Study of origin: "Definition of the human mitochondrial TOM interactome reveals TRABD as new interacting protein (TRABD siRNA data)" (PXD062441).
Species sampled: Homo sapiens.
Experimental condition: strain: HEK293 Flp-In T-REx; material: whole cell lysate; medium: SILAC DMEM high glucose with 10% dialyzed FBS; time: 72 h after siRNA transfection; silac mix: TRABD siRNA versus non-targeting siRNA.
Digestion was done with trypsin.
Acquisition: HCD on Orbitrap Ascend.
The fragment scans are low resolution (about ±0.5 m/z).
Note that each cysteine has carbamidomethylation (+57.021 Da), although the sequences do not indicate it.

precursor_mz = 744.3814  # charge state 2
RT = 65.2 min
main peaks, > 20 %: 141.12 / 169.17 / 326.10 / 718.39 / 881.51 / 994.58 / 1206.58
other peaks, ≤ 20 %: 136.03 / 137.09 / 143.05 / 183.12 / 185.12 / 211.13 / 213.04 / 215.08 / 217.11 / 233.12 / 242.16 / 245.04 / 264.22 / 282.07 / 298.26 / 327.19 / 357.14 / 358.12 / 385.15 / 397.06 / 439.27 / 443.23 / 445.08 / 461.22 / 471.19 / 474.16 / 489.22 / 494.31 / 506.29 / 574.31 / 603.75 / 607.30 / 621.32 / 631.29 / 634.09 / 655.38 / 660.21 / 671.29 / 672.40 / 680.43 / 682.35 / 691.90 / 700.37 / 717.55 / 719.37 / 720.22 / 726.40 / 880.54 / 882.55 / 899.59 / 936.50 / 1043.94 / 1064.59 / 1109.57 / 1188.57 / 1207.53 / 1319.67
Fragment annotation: 185.12 -> y1, 474.16 -> y4, 621.32 -> y5, 718.39 -> y6, 881.51 -> y7, 994.58 -> y8, 1109.57 -> y9, 1206.58 -> y10, 603.75 -> y10(2+), 1319.67 -> y11, 169.17 -> b2, 282.07 -> b3, 494.31 -> b5, 607.30 -> b6, 298.26 -> y2-18, 700.37 -> y6-18, 1188.57 -> y10-18, 264.22 -> b3-18, 141.12 -> a2, 136.03 -> Y immonium, 719.37 -> y6 isotope, 882.55 -> y7 isotope, 1207.53 -> y10 isotope
ID: APLPDLYPFGTMR[+10.0083]
Est. probability: 0.99
Formula: C63[13C]6H104N12[15N]4O18S; Precursor error: -2.4 ppm; Share of listed intensity explained: 68%; Cleavages seen: 9 of 12; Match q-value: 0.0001; Source protein: Probable ATP-dependent RNA helicase DDX17 (DDX17, Q92841); Neutral mass: 1486.748 Da